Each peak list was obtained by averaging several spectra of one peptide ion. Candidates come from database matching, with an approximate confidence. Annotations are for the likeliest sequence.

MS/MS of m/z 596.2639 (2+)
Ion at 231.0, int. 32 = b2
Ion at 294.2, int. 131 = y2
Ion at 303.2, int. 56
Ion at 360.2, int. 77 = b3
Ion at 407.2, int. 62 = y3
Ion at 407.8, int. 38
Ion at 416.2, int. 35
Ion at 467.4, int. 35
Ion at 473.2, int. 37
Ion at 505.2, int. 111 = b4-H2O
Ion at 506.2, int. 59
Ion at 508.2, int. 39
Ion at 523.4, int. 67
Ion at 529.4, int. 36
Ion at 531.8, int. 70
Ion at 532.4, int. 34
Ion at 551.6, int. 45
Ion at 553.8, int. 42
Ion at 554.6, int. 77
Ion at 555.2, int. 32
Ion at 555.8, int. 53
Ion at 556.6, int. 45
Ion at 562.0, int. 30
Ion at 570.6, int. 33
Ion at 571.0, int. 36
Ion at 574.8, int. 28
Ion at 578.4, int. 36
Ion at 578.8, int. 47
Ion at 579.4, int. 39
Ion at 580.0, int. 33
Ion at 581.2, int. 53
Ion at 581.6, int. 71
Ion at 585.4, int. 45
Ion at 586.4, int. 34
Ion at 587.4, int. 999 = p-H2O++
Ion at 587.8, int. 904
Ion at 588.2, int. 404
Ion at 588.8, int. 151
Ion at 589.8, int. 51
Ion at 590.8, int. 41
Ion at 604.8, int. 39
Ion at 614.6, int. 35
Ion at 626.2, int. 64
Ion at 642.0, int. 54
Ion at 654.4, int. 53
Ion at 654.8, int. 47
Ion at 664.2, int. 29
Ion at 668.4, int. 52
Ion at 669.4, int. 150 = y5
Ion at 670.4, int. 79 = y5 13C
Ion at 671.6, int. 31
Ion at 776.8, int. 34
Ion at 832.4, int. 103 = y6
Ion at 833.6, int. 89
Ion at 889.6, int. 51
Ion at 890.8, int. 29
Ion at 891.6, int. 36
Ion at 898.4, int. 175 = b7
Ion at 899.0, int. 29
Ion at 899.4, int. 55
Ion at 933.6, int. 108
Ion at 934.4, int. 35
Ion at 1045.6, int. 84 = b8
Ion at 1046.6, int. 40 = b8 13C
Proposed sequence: DDEYDFLFK
Probability: 0.99
Alternative assignments: none
Calculated monoisotopic mass: 1190.5132 Da; Matched intensity: 36%; Backbone bonds with an ion: 6 of 8; Order not fixed by the main ion series: D5-F6

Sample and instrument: This sample is of Danio rerio origin. Tandem mass spectra were obtained by CID. Fragments were measured at unit resolution, so match them within 0.5 m/z.